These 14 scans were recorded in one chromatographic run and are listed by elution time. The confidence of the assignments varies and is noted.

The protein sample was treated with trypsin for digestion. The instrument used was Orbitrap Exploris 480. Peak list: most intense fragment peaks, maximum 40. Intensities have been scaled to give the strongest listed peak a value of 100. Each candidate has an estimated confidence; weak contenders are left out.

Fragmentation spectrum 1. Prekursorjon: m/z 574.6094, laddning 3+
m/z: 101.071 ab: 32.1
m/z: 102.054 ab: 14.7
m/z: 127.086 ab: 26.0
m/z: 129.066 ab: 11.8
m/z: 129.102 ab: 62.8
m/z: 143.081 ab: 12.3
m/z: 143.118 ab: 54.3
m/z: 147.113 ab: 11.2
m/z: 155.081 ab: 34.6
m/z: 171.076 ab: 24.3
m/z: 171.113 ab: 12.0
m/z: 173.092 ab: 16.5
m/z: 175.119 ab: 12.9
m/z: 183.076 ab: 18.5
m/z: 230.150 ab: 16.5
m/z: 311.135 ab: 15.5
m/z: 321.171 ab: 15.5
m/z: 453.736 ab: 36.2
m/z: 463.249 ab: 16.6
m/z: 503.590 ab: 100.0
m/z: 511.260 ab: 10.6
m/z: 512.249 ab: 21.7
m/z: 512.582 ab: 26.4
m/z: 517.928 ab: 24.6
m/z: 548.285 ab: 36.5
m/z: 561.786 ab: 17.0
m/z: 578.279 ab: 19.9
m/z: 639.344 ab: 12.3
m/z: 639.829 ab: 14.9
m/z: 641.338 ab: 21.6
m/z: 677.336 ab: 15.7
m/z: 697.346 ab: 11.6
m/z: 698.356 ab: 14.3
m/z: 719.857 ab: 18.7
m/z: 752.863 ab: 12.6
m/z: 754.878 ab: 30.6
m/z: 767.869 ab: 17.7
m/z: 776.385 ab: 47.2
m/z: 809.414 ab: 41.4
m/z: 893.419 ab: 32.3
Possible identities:
1. EAQDGVTKSEVDASGTK, very strong
Monoisotopic mass: 1720.8115 Da
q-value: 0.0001
Residues the ladder does not order: E1-Q3, G5-V6, S9-E10, A13-T16
Peak annotations:
ion	m/z
Imm-Q	101.071
a1	102.054
y1-H2O	129.102
y1	147.113
a2	173.092
b2-H2O	183.076
y2-H2O	230.150
b3-H2O	311.135
y5	463.249
y10++	511.260
y11++	561.786
y6	578.279
y13++	639.829
y7	677.336
y14++	697.346
y15-NH3++	752.863
y9	893.419

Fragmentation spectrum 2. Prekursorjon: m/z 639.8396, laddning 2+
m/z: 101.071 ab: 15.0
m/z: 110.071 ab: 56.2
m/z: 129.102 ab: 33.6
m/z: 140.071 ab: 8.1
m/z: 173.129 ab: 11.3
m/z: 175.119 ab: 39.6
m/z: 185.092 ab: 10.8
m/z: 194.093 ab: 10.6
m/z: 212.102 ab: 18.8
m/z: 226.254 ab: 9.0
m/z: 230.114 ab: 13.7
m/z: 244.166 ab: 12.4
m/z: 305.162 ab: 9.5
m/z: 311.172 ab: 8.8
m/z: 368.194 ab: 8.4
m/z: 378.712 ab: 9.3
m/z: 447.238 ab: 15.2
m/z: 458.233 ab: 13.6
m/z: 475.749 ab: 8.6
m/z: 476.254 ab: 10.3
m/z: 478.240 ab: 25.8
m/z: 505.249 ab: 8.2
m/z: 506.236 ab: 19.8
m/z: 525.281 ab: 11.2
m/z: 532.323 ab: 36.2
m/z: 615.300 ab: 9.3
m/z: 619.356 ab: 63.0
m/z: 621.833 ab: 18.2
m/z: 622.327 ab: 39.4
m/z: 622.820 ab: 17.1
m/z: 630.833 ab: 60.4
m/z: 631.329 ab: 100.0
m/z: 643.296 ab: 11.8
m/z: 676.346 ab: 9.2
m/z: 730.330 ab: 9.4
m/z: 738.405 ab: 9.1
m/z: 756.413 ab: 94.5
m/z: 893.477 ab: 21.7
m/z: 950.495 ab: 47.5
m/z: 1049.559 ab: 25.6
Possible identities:
1. QTVGHHSPLFR, very strong
Monoisotopic mass: 1277.6629 Da
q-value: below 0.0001
Residues the ladder does not order: Q1-T2, P8-F10
Peak annotations:
ion	m/z
a1	101.071
Imm-H	110.071
y1	175.119
int. SP	185.092
b2-H2O	212.102
b2	230.114
y2-NH3	305.162
b3-H2O	311.172
b4-H2O	368.194
y6++	378.712
y7++	447.238
y8++	475.749
y8++ iso1	476.254
b5-H2O	505.249
b5-NH3	506.236
y9++	525.281
y4	532.323
y5	619.356
prec-H2O++	630.833
prec-NH3++	631.329
b6-NH3	643.296
b7-NH3	730.330
y6-H2O	738.405
y6	756.413
y7	893.477
y8	950.495
y9	1049.559

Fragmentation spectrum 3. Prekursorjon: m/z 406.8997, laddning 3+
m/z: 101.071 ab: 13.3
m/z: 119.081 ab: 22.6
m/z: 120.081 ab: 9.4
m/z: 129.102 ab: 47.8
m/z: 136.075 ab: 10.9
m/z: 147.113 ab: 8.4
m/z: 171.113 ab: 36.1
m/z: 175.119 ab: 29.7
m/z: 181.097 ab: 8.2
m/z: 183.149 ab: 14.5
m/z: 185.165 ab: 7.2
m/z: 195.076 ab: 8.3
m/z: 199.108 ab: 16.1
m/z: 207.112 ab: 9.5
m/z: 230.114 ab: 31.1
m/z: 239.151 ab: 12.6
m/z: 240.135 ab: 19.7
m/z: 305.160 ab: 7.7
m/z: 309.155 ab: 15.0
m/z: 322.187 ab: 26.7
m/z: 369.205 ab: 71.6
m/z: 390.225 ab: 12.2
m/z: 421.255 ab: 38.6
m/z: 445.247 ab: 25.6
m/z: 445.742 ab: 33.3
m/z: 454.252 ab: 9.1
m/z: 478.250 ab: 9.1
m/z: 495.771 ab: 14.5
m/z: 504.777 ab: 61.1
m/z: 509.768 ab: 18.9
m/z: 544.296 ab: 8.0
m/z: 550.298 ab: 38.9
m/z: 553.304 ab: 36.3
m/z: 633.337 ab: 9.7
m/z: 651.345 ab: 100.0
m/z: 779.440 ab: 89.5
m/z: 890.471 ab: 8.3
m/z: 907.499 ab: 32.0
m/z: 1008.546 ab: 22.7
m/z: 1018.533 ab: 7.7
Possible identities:
1. LPTQKTEVFR, very strong
Monoisotopic mass: 1217.6768 Da
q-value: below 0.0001
Residues the ladder does not order: none
Peak annotations:
ion	m/z
Imm-Q	101.071
Imm-F	120.081
int. PT-CO	171.113
y1	175.119
int. PT-H2O	181.097
a2	183.149
int. PT	199.108
int. TQ	230.114
y2-NH3	305.160
y2	322.187
y9+++	369.205
y6++	390.225
y3	421.255
y7-H2O++	445.247
y7-NH3++	445.742
y7++	454.252
y8-H2O++	495.771
y8++	504.777
y9-H2O++	544.296
y4	550.298
y9++	553.304
y5-H2O	633.337
y5	651.345
y6	779.440
y7-NH3	890.471
y7	907.499
y8	1008.546

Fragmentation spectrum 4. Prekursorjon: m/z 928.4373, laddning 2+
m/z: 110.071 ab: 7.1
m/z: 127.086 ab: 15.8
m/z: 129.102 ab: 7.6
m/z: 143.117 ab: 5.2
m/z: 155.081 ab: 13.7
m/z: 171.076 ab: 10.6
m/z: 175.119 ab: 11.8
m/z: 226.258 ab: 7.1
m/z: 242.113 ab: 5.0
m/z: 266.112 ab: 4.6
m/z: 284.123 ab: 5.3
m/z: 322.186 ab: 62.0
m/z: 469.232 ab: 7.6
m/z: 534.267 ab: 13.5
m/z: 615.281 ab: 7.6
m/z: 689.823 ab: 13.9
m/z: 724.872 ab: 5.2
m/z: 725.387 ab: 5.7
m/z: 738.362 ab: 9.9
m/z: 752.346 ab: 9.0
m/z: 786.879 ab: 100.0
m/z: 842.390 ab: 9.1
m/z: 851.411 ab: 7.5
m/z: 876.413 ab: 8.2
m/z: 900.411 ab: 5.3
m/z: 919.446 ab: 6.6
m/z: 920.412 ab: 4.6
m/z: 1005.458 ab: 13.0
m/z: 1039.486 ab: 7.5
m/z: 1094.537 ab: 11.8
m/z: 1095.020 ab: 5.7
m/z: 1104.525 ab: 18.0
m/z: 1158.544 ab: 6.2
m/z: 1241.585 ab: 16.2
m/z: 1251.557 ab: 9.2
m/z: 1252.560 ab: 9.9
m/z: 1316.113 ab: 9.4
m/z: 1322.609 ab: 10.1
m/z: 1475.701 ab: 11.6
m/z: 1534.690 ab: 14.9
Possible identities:
1. GPEPPHHVEAAAEPDFR, very strong
Monoisotopic mass: 1854.8649 Da
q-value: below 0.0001
Residues the ladder does not order: G1-P2, A10-E13, P14-D15
Peak annotations:
ion	m/z
Imm-H	110.071
a2	127.086
b2	155.081
y1	175.119
b3-H2O	266.112
b3	284.123
y2	322.186
int. PPHH	469.232
y4	534.267
b6	615.281
y12++	689.823
y13++	738.362
b7	752.346
y14++	786.879
y15-H2O++	842.390
b8	851.411
y8	876.413
y9	1005.458
y10	1104.525
y11	1241.585
b13	1322.609
y13	1475.701
b15	1534.690

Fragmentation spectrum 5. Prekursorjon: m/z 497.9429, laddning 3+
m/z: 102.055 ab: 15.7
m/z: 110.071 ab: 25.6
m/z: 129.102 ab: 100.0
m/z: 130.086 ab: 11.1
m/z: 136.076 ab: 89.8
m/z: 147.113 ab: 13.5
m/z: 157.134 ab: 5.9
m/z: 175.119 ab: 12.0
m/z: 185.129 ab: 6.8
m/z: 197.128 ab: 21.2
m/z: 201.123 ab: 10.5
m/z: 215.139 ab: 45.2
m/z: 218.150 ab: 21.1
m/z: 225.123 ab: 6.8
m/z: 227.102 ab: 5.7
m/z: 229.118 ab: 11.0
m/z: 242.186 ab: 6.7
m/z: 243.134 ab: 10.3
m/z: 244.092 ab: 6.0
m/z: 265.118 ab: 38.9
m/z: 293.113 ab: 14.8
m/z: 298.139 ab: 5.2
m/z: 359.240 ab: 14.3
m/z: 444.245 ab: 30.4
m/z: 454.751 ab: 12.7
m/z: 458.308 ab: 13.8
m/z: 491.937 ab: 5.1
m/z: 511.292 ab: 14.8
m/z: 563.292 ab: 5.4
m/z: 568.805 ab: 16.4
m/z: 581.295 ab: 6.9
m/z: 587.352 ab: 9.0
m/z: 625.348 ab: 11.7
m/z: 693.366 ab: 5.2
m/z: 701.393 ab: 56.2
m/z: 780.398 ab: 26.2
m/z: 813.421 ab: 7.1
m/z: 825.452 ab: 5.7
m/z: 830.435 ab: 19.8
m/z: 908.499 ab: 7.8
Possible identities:
1. ELLDLKAQHPEAK, very strong
Monoisotopic mass: 1490.8093 Da
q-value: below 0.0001
Residues the ladder does not order: E1-L2, A7-H9, P10-E11
Peak annotations:
ion	m/z
a1	102.055
Imm-H	110.071
y1-H2O	129.102
y1-NH3	130.086
y1	147.113
y2-NH3	201.123
a2	215.139
y2	218.150
b2-H2O	225.123
b2	243.134
int. PEA	298.139
y4	444.245
y8++	454.751
prec-H2O+++	491.937
y9++	511.292
y5-H2O	563.292
y10++	568.805
y11++	625.348
y7	780.398
y8	908.499
Probably mixed in: YENEVALR (2+), giving y1 175.119, b2 293.113, y3 359.240, y4 458.308, y5 587.352, y6 701.393, y7 830.435

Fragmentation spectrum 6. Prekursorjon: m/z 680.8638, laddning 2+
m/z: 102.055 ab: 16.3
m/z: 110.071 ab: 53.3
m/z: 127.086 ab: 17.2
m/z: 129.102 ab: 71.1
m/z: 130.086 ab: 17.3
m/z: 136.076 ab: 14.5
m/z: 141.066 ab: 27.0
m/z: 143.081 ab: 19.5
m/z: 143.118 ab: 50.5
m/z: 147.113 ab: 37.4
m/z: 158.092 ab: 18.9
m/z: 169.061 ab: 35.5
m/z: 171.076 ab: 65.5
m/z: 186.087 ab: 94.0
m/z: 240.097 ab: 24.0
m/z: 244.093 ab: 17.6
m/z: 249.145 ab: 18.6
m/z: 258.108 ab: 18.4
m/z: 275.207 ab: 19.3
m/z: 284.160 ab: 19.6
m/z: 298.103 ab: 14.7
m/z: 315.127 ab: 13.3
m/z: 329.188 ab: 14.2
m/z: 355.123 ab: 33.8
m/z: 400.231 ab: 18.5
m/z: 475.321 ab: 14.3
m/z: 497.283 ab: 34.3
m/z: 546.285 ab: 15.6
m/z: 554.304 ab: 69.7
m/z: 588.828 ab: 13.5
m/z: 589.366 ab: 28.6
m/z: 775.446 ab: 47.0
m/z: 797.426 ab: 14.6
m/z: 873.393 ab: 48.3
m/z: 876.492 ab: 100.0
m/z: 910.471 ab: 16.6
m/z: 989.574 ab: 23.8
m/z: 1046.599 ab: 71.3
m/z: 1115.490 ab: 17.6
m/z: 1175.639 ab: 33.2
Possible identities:
1. ADQGLTIQMQKK, very strong
Monoisotopic mass: 1359.7180 Da
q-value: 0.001
Residues the ladder does not order: A1-Q3, I7-Q10
Peak annotations:
ion	m/z
y1-H2O	129.102
y1-NH3	130.086
y1	147.113
b2-H2O	169.061
y2	275.207
b3-NH3	298.103
b3	315.127
b4-NH3	355.123
y6	775.446
y7	876.492
y8	989.574
y9	1046.599

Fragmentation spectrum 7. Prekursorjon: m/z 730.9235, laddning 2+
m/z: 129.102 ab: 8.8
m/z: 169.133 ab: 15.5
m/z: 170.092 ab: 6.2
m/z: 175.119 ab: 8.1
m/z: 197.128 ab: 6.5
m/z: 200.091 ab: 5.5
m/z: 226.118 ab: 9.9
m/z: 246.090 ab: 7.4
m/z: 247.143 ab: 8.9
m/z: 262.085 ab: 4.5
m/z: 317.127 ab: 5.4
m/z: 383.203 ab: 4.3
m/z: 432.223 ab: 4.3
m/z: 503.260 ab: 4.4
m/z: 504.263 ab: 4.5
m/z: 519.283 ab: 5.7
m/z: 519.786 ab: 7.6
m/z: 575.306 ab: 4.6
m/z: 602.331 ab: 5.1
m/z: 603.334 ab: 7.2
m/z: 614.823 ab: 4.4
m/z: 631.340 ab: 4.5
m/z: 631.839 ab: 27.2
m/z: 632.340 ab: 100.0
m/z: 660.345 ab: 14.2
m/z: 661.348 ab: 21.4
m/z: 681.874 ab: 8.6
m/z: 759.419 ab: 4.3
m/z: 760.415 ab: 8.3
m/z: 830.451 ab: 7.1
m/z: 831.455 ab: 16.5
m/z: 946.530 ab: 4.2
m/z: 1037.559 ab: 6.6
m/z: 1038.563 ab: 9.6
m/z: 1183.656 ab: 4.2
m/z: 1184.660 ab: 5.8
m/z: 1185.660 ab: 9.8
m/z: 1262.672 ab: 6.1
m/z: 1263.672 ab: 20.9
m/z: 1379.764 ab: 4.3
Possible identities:
1. TKSVVSGSINTVLR, weak
Peak annotations:
ion	m/z
y1	175.119
y9	946.530

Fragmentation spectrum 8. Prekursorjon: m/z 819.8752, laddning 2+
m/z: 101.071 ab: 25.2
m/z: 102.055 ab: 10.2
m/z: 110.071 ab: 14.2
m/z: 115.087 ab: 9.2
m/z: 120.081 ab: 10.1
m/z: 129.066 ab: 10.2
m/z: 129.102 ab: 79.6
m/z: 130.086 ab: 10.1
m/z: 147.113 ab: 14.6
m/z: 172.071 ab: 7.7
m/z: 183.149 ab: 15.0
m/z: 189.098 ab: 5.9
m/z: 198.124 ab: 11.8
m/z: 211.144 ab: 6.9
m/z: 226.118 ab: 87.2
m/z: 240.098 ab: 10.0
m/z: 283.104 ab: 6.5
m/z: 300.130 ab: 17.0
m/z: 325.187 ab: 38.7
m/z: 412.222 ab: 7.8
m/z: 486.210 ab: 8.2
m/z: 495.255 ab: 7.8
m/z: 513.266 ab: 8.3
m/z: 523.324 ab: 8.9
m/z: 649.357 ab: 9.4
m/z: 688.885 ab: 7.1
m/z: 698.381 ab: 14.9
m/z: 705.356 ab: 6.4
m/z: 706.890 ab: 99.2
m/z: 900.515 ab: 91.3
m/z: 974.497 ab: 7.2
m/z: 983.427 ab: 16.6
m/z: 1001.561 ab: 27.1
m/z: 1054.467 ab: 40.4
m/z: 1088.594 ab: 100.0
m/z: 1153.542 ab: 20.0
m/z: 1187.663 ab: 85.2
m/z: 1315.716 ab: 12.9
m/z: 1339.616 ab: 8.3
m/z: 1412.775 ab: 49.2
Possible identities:
1. GNQWVAYDDQESVK, strong
Monoisotopic mass: 1637.7322 Da
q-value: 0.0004
Residues the ladder does not order: G1-N2, Y7-V13
Peak annotations:
ion	m/z
Imm-Q	101.071
Imm-E	102.055
y1-H2O	129.102
y1-NH3	130.086
y1	147.113
b2	172.071
b3-NH3	283.104
b3	300.130
b4	486.210
y8	983.427
y9	1054.467
y10	1153.542
y11	1339.616
Probably mixed in: KVPQVSTPTLVEVSR (2+), giving y8 900.515, y9 1001.561, y10 1088.594, y11 1187.663, y12 1315.716, y13 1412.775

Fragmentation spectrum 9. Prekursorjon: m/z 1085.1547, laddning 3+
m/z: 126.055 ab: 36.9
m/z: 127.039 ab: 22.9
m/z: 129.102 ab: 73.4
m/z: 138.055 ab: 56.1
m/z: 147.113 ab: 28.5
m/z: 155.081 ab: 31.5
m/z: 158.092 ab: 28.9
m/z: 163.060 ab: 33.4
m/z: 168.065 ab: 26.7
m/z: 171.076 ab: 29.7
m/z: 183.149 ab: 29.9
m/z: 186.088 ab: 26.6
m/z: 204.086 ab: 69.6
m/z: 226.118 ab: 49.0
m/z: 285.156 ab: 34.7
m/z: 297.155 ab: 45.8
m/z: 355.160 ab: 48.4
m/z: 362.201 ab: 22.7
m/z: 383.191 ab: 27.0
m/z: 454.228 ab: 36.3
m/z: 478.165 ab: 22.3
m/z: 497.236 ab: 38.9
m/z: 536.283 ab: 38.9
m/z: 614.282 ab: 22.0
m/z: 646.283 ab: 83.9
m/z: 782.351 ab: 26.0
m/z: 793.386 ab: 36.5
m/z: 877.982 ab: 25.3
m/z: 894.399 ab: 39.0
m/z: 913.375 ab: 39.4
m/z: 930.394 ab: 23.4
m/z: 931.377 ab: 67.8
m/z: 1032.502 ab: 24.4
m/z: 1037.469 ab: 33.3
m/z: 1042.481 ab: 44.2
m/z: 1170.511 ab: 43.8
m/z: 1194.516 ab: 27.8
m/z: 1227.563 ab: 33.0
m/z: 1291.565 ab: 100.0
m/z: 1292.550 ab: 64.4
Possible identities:
1. C(cam)SETPEQVPAAPQAPGVENPPEADC(cam)M(ox)IGTGK, strong
Monoisotopic mass: 3252.4373 Da
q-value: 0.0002
Residues the ladder does not order: C1-T4, P5-V8, P9-A11, P12-A14, P15-N19, P21-D24, C25-I27, G28-G30
Peak annotations:
ion	m/z
y1-H2O	129.102
y1	147.113
int. APG	226.118
int. APQ	297.155
int. PEQ	355.160
y4	362.201
int. PGVE	383.191
int. PEQV	454.228
b4	478.165
int. PGVEN	497.236
int. PAAPQA	536.283
y12++	646.283
y7	782.351
y17++	894.399
b8-H2O	913.375
b8	931.377
y20++	1042.481
b11	1170.511
y11	1194.516
y12-CH4SO	1227.563
y12	1291.565

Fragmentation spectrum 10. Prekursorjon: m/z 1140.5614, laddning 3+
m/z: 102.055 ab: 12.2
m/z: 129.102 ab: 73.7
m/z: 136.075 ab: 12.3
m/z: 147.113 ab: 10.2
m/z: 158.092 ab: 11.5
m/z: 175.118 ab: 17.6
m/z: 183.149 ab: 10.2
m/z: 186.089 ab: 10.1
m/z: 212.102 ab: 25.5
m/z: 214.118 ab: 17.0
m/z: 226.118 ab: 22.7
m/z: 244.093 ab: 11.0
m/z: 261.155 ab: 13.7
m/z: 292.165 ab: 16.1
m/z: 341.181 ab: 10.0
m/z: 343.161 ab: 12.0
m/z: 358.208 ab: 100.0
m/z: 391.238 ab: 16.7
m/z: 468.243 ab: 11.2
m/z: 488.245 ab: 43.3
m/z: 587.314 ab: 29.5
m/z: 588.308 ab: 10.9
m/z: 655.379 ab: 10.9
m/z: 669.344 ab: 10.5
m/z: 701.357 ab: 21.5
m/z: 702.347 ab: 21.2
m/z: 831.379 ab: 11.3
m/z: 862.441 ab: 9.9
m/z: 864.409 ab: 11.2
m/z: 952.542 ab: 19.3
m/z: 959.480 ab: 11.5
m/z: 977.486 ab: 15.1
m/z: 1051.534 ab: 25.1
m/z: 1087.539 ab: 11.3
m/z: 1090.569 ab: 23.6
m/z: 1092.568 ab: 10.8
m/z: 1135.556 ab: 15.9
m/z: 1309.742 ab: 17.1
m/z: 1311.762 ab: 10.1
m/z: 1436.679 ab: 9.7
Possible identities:
1. GC(cam)TLRFELLGC(cam)ELNGC(cam)TEPLGLKDNTIPNK, strong
Monoisotopic mass: 3418.6683 Da
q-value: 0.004
Residues the ladder does not order: G1-E7, G10-E12, L13-E18, P19-I27
Peak annotations:
ion	m/z
Imm-E	102.055
y1-H2O	129.102
y1	147.113
y2	261.155
y3-NH3	341.181
y3	358.208
y12++	655.379
b7	864.409
b8-H2O	959.480
b8	977.486
b9	1090.569
y12	1309.742
b12	1436.679

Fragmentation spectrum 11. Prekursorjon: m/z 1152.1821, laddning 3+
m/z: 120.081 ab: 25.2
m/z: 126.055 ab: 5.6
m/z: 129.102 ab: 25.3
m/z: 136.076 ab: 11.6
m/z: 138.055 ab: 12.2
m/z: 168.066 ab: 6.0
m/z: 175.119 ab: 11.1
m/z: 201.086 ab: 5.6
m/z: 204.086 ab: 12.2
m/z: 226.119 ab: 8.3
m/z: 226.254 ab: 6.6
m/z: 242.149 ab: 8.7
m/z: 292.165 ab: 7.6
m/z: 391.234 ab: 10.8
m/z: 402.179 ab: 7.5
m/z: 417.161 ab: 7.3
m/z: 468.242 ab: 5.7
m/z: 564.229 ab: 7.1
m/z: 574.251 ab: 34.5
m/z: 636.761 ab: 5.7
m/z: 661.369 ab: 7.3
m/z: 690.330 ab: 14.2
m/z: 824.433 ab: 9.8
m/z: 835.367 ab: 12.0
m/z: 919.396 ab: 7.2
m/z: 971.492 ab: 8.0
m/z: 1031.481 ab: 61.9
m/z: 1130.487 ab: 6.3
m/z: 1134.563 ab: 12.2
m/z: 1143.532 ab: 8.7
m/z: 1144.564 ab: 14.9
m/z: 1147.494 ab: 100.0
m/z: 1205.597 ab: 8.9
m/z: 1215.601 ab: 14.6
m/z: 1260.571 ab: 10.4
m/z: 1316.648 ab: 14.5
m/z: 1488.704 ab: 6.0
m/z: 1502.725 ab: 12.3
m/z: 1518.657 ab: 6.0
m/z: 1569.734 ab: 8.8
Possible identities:
1. EALKDYDYNC(cam)FVFSDVDLIPMNDHNTYR, strong
Monoisotopic mass: 3453.5282 Da
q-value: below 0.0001
Residues the ladder does not order: E1-A2, L3-D7, Y8-C10, F11-V12, F13-V16, D17-L18, P20-M21, N22-D23, H24-Y27
Peak annotations:
ion	m/z
Imm-F	120.081
Imm-Y	136.076
y1	175.119
b2	201.086
int. SDVD	417.161
y9++	574.251
b10++	636.761
y5	690.330
b7	835.367
y7	919.396
y9	1147.494
y10	1260.571
y12	1488.704
b12	1518.657
y13-H2O	1569.734

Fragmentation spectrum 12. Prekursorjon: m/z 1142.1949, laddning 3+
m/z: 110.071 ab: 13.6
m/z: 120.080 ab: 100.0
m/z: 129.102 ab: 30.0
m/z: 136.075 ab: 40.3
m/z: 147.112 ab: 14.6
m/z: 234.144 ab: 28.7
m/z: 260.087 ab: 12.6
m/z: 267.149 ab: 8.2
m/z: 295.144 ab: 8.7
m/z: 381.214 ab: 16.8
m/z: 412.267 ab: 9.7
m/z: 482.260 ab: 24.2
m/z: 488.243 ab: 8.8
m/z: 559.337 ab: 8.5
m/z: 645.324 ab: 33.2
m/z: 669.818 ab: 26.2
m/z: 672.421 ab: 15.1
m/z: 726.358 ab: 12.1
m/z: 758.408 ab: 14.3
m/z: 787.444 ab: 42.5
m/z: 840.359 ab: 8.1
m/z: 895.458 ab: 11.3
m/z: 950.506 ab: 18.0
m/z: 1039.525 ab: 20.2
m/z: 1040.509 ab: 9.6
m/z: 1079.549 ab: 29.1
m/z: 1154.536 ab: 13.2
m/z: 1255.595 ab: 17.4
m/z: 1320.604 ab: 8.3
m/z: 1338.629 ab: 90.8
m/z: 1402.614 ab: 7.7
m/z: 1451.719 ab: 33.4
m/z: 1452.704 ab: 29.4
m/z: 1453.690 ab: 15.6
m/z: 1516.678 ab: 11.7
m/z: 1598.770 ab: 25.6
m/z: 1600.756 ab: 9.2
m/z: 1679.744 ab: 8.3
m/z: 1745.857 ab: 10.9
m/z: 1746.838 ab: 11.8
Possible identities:
1. RVGVFLDYESGDIFFYNM(ox)TDGSHIYTFSK, very strong
Monoisotopic mass: 3423.5758 Da
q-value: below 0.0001
Residues the ladder does not order: R1-V4, S10-D12, G21-S22
Peak annotations:
ion	m/z
Imm-H	110.071
b2-NH3++	120.080
y1-H2O	129.102
Imm-Y	136.075
y1	147.112
y2	234.144
int. SGD	260.087
int. FF-CO	267.149
int. FF	295.144
y3	381.214
b4	412.267
y4	482.260
b5	559.337
y5	645.324
b12++	669.818
b6	672.421
b13++	726.358
y6	758.408
b7	787.444
y14++	840.359
y7	895.458
b8	950.506
y9	1039.525
b9	1079.549
y10	1154.536
y11	1255.595
b12-H2O	1320.604
b12	1338.629
y12	1402.614
b13	1451.719
y13	1516.678
b14	1598.770
y14	1679.744
b15	1745.857

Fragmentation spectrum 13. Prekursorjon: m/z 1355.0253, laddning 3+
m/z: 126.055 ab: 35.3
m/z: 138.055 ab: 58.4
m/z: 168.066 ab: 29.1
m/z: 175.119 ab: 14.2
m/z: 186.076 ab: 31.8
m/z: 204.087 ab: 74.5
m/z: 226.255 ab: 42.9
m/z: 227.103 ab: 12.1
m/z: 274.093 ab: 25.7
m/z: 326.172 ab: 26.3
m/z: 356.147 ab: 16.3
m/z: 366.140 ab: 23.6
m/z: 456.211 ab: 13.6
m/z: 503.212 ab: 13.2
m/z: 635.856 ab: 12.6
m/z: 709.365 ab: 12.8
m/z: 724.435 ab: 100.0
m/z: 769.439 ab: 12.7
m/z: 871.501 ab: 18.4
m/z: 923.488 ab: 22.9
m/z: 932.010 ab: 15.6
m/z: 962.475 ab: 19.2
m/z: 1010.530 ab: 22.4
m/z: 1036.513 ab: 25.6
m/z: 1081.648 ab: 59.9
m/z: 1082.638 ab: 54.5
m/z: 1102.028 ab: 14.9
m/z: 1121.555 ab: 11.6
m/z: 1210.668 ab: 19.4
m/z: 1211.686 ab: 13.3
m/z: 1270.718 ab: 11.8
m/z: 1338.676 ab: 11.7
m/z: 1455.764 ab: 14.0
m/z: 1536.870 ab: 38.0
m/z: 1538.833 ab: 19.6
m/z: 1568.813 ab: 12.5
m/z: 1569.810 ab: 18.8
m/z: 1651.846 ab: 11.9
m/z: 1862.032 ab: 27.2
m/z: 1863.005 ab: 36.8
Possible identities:
1. KDHTQVTLSPSLFNPEEFMPLDPTQEPIFPPELLR, strong
Monoisotopic mass: 4062.0449 Da
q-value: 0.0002
Residues the ladder does not order: K1-V6, T7-L8, P10-N14, P15-E17, F18-M19, P20-L21, P23-Q25, P27-I28, P30-L34
Peak annotations:
ion	m/z
y1	175.119
b2-NH3	227.103
int. PLD	326.172
int. PEE	356.147
int. PTQE	456.211
int. PEEF	503.212
b6	709.365
y6	724.435
y7	871.501
b8	923.488
b17++	962.475
b9	1010.530
y9	1081.648
y10	1210.668
y13	1536.870
b14	1568.813
b14 iso1	1569.810
y14	1651.846
y16	1862.032

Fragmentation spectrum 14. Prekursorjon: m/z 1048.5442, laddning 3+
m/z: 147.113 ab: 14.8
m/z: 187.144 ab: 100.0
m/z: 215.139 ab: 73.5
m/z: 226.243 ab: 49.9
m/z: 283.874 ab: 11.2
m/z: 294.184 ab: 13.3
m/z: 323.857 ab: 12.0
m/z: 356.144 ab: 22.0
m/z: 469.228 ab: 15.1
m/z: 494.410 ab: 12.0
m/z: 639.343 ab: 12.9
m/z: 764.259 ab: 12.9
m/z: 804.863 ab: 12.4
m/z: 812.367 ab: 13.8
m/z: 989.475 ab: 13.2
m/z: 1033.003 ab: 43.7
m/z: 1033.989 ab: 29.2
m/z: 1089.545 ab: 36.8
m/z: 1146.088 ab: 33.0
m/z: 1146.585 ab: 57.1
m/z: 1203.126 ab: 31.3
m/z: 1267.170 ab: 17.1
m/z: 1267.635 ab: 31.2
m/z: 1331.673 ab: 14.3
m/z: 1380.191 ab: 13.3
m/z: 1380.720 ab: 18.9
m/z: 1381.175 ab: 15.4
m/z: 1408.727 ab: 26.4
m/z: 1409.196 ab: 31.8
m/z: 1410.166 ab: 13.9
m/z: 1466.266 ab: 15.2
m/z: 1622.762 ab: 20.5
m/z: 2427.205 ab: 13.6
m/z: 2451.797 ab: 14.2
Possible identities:
1. TLLGPEEILLSIEIPYSREDEFFSAFK, strong
Monoisotopic mass: 3142.6114 Da
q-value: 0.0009
Residues the ladder does not order: T1-L2, E7-I8, I12-I14, P15-A25
Peak annotations:
ion	m/z
y1	147.113
a2	187.144
b2	215.139
y2	294.184
int. PEE	356.144
int. PEEI	469.228
y16++	989.475
y17++	1033.003
y18++	1089.545
y19++	1146.088
y19++ iso1	1146.585
y21++	1267.170
y22++	1331.673
y23++	1380.191
b24-H2O++	1381.175
y24++	1408.727
y13	1622.762